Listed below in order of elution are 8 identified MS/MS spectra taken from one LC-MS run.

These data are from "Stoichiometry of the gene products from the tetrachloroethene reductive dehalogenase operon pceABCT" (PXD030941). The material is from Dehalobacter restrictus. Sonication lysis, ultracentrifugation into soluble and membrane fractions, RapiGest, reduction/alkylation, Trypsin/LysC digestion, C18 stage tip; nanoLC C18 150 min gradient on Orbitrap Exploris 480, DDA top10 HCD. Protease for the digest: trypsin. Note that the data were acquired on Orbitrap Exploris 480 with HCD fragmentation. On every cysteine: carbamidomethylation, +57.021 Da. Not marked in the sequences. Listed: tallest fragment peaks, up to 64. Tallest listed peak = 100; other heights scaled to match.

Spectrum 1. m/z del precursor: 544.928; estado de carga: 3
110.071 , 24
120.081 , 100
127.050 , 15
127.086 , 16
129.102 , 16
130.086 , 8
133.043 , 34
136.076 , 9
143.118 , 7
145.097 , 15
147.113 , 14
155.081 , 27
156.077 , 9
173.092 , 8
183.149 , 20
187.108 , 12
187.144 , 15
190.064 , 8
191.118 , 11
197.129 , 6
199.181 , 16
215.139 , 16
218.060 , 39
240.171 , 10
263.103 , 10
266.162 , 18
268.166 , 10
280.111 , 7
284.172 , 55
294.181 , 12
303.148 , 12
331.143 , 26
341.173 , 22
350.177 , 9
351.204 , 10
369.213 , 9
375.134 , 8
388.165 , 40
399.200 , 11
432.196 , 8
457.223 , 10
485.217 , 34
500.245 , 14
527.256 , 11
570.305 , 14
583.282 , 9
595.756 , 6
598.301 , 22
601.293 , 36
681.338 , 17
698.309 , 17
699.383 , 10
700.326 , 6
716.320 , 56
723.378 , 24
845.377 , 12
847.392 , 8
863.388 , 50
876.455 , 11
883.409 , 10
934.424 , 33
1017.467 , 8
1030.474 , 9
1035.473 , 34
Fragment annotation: 110.071 imm. H; 120.081 imm. F; 127.086 internal-GP-CO; 129.102 y1-H2O; 130.086 y1-NH3; 133.043 a1; 145.097 internal-TA-CO; 147.113 y1; 155.081 internal-GP; 173.092 internal-TA; 187.144 internal-IT-CO; 190.064 a2; 197.129 internal-IT-H2O; 215.139 internal-IT; 218.060 b2; 263.103 internal-FD; 266.162 y2-H2O; 268.166 internal-IGP; 284.172 y2; 303.148 a3; 331.143 b3; 369.213 internal-GPIT; 388.165 b4; 399.200 y3; 432.196 y7^2; 457.223 a5; 485.217 b5; 500.245 y4; 570.305 a6; 583.282 y5-H2O; 598.301 b6; 601.293 y5; 681.338 b7-H2O; 698.309 y6-H2O; 716.320 y6; 845.377 y7-H2O; 863.388 y7; 934.424 y8; 1017.467 y9-H2O; 1035.473 y9
Proposed sequence: CGIGPITAFDTTDHK
Posterior probability: 99%

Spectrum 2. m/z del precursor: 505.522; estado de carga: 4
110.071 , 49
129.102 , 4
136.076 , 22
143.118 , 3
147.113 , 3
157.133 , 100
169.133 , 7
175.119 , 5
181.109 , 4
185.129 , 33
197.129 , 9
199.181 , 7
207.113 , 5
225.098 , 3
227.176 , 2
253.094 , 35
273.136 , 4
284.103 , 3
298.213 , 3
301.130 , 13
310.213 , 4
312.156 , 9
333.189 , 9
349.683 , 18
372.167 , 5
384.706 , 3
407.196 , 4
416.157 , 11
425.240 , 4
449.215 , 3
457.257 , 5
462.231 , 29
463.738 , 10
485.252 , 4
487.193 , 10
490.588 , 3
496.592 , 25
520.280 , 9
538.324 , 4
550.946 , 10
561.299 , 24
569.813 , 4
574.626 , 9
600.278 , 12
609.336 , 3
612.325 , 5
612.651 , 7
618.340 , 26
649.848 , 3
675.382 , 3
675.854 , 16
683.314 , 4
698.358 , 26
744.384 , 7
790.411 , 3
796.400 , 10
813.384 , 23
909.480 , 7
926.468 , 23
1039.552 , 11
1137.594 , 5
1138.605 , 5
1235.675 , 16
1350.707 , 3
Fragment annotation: 110.071 imm. H; 136.076 imm. Y; 157.133 a2; 169.133 internal-PV-CO; 175.119 y1; 185.129 b2; 197.129 internal-PV; 199.181 internal-II-CO; 225.098 internal-HD-CO; 227.176 internal-II; 253.094 internal-HD; 273.136 internal-YH-CO; 298.213 b3; 301.130 internal-YH; 310.213 internal-PVI; 312.156 internal-DPV; 333.189 y3; 349.683 y6^2; 372.167 internal-AYH; 407.196 y7^2; 416.157 internal-YHD; 425.240 internal-DPVI; 449.215 internal-HDPV; 462.231 y4; 463.738 y8^2; 485.252 internal-IAYH; 487.193 internal-AYHD; 496.592 y13^3; 520.280 y9^2; 538.324 internal-PVILD; 550.946 y14^3; 561.299 y5; 569.813 y10^2; 574.626 y15^3; 609.336 y11-H2O^2; 612.325 y16^3; 618.340 y11^2; 675.382 internal-PVILDH; 675.854 y12^2; 698.358 y6; 744.384 y13^2; 813.384 y7; 926.468 y8; 1039.552 y9; 1235.675 y11; 1350.707 y12
Proposed sequence: AIIAYHDPVILDHVEASR
Posterior probability: 99%

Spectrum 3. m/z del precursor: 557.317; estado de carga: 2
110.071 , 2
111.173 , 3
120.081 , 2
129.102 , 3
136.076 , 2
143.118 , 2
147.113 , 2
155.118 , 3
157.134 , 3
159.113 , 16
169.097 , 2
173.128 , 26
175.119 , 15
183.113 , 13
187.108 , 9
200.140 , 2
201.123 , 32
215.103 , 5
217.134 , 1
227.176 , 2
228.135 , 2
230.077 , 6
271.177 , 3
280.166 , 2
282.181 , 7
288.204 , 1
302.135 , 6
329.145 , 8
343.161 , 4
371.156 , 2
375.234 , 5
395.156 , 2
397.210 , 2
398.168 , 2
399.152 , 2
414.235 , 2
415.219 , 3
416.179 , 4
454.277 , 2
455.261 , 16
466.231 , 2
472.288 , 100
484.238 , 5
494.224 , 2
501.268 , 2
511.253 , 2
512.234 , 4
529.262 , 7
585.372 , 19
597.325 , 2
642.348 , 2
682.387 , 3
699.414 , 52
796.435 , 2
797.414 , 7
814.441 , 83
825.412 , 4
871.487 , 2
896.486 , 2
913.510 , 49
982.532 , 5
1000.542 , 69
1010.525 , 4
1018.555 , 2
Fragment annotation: 159.113 internal-SV-CO; 169.097 internal-SV-H2O; 173.128 a2; 175.119 y1; 183.113 b2-H2O; 187.108 internal-SV; 200.140 internal-NL-CO; 201.123 b2; 215.103 internal-VD; 228.135 internal-NL; 230.077 internal-DN; 271.177 y2-NH3; 282.181 b3-H2O; 288.204 y2; 302.135 internal-SVD; 329.145 internal-VDN; 343.161 internal-DNL; 375.234 y3; 397.210 b4-H2O; 415.219 b4; 416.179 internal-SVDN; 454.277 y4-H2O; 455.261 y4-NH3; 472.288 y4; 501.268 a5; 511.253 b5-H2O; 512.234 b5-NH3; 529.262 b5; 585.372 y5; 642.348 b6; 682.387 y6-NH3; 699.414 y6; 796.435 y7-H2O; 797.414 y7-NH3; 814.441 y7; 896.486 y8-NH3; 913.510 y8; 982.532 y9-H2O; 1000.542 y9
Proposed sequence: ISVDNLPSIR
Posterior probability: 99%

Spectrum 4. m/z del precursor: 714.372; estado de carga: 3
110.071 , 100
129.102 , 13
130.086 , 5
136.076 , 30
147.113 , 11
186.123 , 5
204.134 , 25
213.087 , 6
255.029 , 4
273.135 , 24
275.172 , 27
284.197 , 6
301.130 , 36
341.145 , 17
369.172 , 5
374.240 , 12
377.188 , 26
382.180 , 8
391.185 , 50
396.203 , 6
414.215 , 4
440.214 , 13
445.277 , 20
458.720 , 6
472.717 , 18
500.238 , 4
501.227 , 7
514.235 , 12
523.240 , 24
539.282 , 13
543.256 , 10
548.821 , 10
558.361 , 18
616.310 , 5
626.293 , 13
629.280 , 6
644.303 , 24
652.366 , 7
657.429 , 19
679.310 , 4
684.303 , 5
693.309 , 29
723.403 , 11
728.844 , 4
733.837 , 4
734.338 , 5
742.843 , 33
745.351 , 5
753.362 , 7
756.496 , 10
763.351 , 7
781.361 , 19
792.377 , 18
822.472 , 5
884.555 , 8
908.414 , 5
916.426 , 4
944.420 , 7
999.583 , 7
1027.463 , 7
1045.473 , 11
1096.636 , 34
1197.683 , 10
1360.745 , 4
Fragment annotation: 110.071 imm. H; 129.102 y1-H2O; 130.086 y1-NH3; 136.076 imm. Y; 147.113 y1; 186.123 y2-H2O; 204.134 y2; 213.087 internal-PD; 273.135 a2; 275.172 y3; 284.197 internal-VIA; 301.130 b2; 341.145 internal-PDQ; 374.240 y4; 382.180 b6-H2O^2; 391.185 b6^2; 396.203 b3-H2O; 414.215 b3; 440.214 internal-PDQV; 445.277 y5; 472.717 b7^2; 514.235 b8-H2O^2; 523.240 b8^2; 539.282 internal-PDQVV; 543.256 b4; 548.821 y11^2; 558.361 y6; 616.310 a5; 626.293 b5-H2O; 629.280 b10^2; 644.303 b5; 652.366 internal-PDQVVI; 657.429 y7; 684.303 b11-H2O^2; 693.309 b11^2; 733.837 b12-H2O^2; 734.338 b12-H2O^2 isotope; 742.843 b12^2; 753.362 a6; 756.496 y8; 763.351 b6-H2O; 781.361 b6; 792.377 b13^2; 884.555 y9; 916.426 a7; 944.420 b7; 999.583 y10; 1027.463 b8-H2O; 1045.473 b8; 1096.636 y11; 1197.683 y12; 1360.745 y13
Proposed sequence: HYLETHYTPDQVVIAVAGK
Posterior probability: 99%

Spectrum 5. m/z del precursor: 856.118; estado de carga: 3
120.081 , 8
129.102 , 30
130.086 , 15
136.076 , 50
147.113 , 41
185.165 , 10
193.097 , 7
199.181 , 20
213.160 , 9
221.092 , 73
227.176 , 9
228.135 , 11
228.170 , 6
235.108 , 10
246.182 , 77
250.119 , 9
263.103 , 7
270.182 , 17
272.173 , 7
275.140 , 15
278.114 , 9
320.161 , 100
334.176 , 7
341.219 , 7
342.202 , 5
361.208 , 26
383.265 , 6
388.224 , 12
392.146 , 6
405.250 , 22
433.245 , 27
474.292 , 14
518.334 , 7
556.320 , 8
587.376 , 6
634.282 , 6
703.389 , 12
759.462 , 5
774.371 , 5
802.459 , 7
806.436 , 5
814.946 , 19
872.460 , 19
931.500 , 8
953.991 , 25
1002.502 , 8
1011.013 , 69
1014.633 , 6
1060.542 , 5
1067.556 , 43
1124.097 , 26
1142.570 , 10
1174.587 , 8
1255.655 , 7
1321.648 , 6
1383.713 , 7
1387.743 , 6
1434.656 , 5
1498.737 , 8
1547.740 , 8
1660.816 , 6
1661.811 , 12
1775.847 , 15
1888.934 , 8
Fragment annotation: 129.102 y1-H2O; 130.086 y1-NH3; 136.076 imm. Y; 147.113 y1; 185.165 internal-VL-CO; 193.097 a2; 199.181 internal-LI-CO; 213.160 internal-VL; 221.092 b2; 227.176 internal-LI; 228.135 internal-IN; 228.170 y2-H2O; 246.182 y2; 250.119 internal-NY-CO; 270.182 internal-GVL; 278.114 internal-NY; 320.161 b3; 341.219 internal-LIN; 342.202 internal-LID; 361.208 y3; 383.265 internal-GVLI; 405.250 a4; 433.245 b4; 474.292 y4; 587.376 y5; 759.462 y7; 806.436 y14-NH3^2; 814.946 y14^2; 872.460 y15^2; 953.991 y16^2; 1002.502 y17-NH3^2; 1011.013 y17^2; 1014.633 y9; 1067.556 y18^2; 1124.097 y19^2; 1387.743 y12
Proposed sequence: YGVLINYDQLEEDRVTALIDVK
Posterior probability: 99%
Likely also present: DFEFNEEVFGGAVPR, charge 2, m/z 856.90; its peaks: 263.103 b2; 272.173 y2; 392.146 b3; 556.320 y6; 703.389 y7; 802.459 y8; 931.500 y9; 1060.542 y10; 1174.587 y11; 1321.648 y12

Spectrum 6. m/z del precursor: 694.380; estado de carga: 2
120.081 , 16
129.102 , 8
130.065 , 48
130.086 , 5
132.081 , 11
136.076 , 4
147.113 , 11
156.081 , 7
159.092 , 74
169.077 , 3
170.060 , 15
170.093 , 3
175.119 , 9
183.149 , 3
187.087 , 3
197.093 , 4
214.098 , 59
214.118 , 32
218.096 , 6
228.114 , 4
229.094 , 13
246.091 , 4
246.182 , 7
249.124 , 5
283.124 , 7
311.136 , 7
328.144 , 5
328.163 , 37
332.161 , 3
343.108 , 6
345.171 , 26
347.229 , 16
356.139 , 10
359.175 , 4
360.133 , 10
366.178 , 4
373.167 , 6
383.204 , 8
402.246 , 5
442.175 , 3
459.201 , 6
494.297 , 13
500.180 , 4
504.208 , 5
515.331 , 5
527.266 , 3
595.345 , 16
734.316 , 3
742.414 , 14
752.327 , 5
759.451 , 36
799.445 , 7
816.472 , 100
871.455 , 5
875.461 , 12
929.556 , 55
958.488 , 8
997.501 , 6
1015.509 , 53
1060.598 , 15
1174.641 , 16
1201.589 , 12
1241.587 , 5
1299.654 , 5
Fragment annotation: 120.081 imm. F; 175.119 y1; 197.093 b2-NH3; 214.118 b2; 311.136 b3-NH3; 328.163 b3; 359.175 internal-NML; 360.133 internal-NNM; 402.246 y3; 442.175 b4-NH3; 459.201 b4; 515.331 y4; 759.451 y6; 799.445 y7-NH3; 816.472 y7; 929.556 y8; 1060.598 y9; 1174.641 y10
Proposed sequence: VNNMLGPFLNLR
Posterior probability: 99%
Likely also present: WWGSEFTFTVK, charge 2, m/z 694.34; its peaks: 147.113 y1; 246.182 y2; 347.229 y3; 373.167 b2; 494.297 y4; 595.345 y5; 742.414 y6; 871.455 y7; 958.488 y8; 1015.509 y9; 1201.589 y10

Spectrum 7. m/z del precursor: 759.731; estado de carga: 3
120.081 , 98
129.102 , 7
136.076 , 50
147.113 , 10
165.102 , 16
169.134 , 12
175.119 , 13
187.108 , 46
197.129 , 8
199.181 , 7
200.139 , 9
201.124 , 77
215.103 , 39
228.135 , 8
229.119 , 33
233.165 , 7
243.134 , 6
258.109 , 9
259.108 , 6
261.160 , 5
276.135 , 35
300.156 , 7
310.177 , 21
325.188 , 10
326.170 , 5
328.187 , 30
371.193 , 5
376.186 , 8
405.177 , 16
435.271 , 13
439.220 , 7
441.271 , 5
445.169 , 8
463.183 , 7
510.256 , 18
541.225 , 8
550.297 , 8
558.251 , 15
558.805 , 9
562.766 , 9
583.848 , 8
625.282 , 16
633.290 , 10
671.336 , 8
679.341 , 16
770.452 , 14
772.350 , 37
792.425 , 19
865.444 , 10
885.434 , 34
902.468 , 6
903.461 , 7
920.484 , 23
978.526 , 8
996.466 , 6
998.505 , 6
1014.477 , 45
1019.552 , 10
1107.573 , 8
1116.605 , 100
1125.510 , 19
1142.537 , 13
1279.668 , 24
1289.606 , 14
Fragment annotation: 120.081 imm. F; 136.076 imm. Y; 169.134 internal-PV-CO; 175.119 y1; 187.108 a2; 197.129 internal-PV; 200.139 internal-NI-CO; 201.124 internal-IS; 215.103 b2; 228.135 internal-NI; 233.165 internal-FL-CO; 243.134 internal-IE; 261.160 internal-FL; 310.177 b3-H2O; 325.188 internal-PVQ; 328.187 b3; 371.193 internal-QIE; 435.271 y3; 441.271 b4; 550.297 y4; 558.805 y9^2; 679.341 y5; 792.425 y6; 885.434 b9; 902.468 y7-H2O; 903.461 y7-NH3; 920.484 y7; 1019.552 y8; 1116.605 y9; 1279.668 y10
Proposed sequence: DVIISGGENIYPVQIEDFLR
Posterior probability: 99%
Likely also present: DIFQEIFDAEYK, charge 2, m/z 759.36; its peaks: 147.113 y1; 229.119 b2; 376.186 b3; 439.220 y3; 510.256 y4; 625.282 y5; 633.290 b5; 772.350 y6; 1014.477 y8; 1142.537 y9; 1289.606 y10

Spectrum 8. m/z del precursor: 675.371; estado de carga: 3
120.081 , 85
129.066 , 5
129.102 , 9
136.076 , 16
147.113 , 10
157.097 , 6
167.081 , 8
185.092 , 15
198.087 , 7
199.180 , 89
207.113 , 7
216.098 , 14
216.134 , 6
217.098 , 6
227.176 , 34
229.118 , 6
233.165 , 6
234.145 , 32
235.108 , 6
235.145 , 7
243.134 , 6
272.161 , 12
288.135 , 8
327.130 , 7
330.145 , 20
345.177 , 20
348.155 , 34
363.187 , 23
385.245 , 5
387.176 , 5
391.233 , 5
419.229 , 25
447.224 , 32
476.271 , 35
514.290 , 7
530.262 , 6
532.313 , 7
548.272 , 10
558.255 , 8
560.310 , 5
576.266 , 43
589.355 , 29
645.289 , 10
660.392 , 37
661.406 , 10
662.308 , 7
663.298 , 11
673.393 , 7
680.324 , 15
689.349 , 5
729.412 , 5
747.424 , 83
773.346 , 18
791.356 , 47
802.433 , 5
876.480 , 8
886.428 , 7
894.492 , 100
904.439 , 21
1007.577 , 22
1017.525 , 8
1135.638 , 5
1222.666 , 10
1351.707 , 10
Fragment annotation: 120.081 imm. F; 129.102 y1-H2O; 136.076 imm. Y; 147.113 y1; 157.097 internal-PS-CO; 167.081 internal-PS-H2O; 185.092 internal-PS; 198.087 internal-SQ-H2O; 199.180 a2; 207.113 internal-FS-CO; 216.098 internal-SQ; 216.134 y2-H2O; 217.098 internal-FS-H2O; 227.176 b2; 229.118 internal-VE; 234.145 y2; 235.108 internal-FS; 243.134 internal-LE; 272.161 internal-SAL; 330.145 internal-PSY-H2O; 345.177 y3-H2O; 348.155 internal-PSY; 363.187 y3; 385.245 internal-SALL; 419.229 internal-IFSA; 447.224 internal-PSYV; 476.271 y4; 576.266 internal-PSYVE; 589.355 y5; 660.392 y6; 663.298 internal-PSYVES; 673.393 b6; 729.412 y7-H2O; 747.424 y7; 802.433 b7; 876.480 y8-H2O; 894.492 y8; 1007.577 y9; 1017.525 b9; 1135.638 y10; 1222.666 y11; 1351.707 y12
Proposed sequence: LLPSYVESQIFSALLESK
Posterior probability: 99%